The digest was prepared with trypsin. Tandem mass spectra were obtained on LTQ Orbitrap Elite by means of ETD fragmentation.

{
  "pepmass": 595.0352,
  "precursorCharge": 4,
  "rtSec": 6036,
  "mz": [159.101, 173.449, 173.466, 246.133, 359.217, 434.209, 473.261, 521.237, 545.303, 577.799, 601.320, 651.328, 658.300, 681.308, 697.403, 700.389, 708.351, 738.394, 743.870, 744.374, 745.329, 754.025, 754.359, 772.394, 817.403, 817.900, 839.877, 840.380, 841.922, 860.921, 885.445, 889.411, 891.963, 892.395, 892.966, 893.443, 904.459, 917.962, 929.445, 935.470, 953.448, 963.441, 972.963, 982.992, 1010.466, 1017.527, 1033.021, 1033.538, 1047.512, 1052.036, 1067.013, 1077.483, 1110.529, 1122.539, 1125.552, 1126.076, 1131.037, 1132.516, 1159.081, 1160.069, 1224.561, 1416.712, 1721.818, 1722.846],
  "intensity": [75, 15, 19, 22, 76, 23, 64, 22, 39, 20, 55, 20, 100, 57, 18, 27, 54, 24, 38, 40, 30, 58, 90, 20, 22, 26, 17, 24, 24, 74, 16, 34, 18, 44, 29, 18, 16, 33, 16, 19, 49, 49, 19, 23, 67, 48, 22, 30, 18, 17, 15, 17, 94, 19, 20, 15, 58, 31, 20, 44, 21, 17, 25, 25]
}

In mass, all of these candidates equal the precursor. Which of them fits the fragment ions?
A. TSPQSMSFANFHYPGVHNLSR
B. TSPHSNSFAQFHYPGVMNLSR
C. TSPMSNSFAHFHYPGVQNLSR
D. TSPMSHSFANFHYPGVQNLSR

Option D, TSPMSHSFANFHYPGVQNLSR. c and z ions matched: 9 for A, 9 for B, 23 for C and 31 for D.

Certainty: 99%
Annotated peaks:
159.101,z1+
246.133,z2+
359.217,z3+
434.209,c4+
473.261,z4+
521.237,c5+
577.799,z10++
601.320,z5+
651.328,z11++
658.300,c6+
681.308,c12++
700.389,z6+
708.351,z12++
743.870,z13++
744.374,z13++ 13C
745.329,c7+
754.025,z20+++
754.359,z20+++ 13C
817.403,z14++
817.900,z14++ 13C
839.877,c15++
840.380,c15++ 13C
860.921,z15++
889.411,c16++
892.395,c8+
929.445,z16++
953.448,c17++
963.441,c9+
972.963,z17++
1010.466,c18++
1017.527,z9+
1067.013,c19++
1077.483,c10+
1110.529,c20++
1224.561,c11+
1416.712,z12+H+